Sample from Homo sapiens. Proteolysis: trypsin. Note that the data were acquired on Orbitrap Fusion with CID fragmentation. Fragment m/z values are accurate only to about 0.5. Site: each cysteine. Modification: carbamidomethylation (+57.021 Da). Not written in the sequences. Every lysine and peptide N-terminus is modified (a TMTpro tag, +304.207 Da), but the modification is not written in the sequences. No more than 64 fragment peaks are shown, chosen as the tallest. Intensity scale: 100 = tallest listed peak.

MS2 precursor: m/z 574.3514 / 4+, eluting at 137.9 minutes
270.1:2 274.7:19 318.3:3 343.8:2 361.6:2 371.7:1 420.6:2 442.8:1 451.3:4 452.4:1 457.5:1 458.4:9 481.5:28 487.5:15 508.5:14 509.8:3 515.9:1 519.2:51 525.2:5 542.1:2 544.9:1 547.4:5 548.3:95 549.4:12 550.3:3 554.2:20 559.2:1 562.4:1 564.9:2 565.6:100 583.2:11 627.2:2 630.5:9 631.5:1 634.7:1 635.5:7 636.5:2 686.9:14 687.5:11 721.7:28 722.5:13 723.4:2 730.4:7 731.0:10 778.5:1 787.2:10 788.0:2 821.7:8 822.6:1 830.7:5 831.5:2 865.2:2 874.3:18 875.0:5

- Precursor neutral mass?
  From (m/z − 1.00728) × 4 we get 2293.376 Da.

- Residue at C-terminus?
  K, that is, lysine.

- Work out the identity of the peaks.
  y2++ = 274.7; y3++ = 318.3; y1 = 451.3; b3++ = 508.5; y2 = 548.3; y2 13C = 549.4; b5++ = 630.5; y3 = 635.5; y3 13C = 636.5; b6++ = 686.9; b7-H2O++ = 721.7; b7++ = 730.4; b8++ = 787.2; b9-H2O++ = 821.7; b9++ = 830.7; b10-H2O++ = 865.2; b10++ = 874.3

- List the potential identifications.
  FKMPFLSISSPK
Match probability: 0.99
Other possibilities: none close

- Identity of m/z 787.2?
  m/z 787.2 = b8++; the first 8 residues (FKMPFLSI), charge 2+.

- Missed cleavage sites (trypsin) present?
  missed=1; after K2.

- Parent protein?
  Neuroblast differentiation-associated protein AHNAK (AHNAK, Q09666), residues 3403 to 3414.